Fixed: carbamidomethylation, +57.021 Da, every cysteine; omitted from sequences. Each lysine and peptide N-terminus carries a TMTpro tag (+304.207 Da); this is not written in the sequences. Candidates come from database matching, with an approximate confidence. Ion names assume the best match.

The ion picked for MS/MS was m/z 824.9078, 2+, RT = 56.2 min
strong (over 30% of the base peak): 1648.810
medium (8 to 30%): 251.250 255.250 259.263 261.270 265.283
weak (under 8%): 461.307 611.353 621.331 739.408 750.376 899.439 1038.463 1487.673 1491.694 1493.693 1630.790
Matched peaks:
y2 +CK: 611.353
y4 +GA: 739.408
y5 +C: 899.439
b2 +GV: 461.307
b3 +C: 621.331
b4 +E: 750.376
b7 +CGA: 1038.463
precursor: 1648.810
Interpretation: GVCECGACK
Match confidence: 90%
Monoisotopic mass: 1647.8028 Da
Precursor error: -1.1 ppm
Share of listed intensity explained: 45%
Bond coverage: 5 of 8
Source protein: Integrin beta (Itgb1, G3HZ55)

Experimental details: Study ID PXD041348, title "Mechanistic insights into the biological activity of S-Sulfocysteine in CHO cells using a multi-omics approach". Taxonomy: Cricetulus griseus. Experimental condition: run type: fraction series; strain: CHO-K1 GS; material: cells; extract: tryptic peptides, high pH reversed-phase fraction; fraction: fraction 2. Proteolysis: trypsin. Run on timsTOF Pro.